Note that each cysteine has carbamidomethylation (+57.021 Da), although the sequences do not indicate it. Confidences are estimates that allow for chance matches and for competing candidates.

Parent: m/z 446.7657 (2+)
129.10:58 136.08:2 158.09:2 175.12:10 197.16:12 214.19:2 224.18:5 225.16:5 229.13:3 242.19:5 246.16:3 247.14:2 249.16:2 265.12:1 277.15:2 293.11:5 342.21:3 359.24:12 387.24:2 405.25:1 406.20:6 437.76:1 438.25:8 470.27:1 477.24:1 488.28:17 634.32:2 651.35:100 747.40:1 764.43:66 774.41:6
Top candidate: KLYEIAR
Estimated confidence: 0.99
Other candidates: none found
Formula: C41H69N11O11 | Precursor mass error: -1.1 ppm | Bond coverage: 6 of 6 | Stretches of unproven order: none
Fragment assignments:
- 136.08: immonium Y
- 158.09: y1-NH3
- 175.12: y1
- 214.19: a2
- 224.18: b2-H2O
- 225.16: b2-NH3
- 229.13: y2-NH3
- 242.19: b2
- 246.16: y2
- 249.16: int LY-CO
- 265.12: int YE-CO
- 277.15: int LY
- 293.11: int YE
- 342.21: y3-NH3
- 359.24: y3
- 387.24: b3-H2O
- 405.25: b3
- 406.20: int LYE
- 437.76: prec-H2O++
- 438.25: prec-NH3++
- 470.27: y4-H2O
- 477.24: int YEIA
- 488.28: y4
- 634.32: y5-NH3
- 651.35: y5
- 747.40: y6-NH3
- 764.43: y6

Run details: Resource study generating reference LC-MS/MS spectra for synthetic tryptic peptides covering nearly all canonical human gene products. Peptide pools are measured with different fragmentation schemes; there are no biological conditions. Recorded for this sample: run type: standard. Peptide fragmentation: HCD. The peptides are synthetic standards.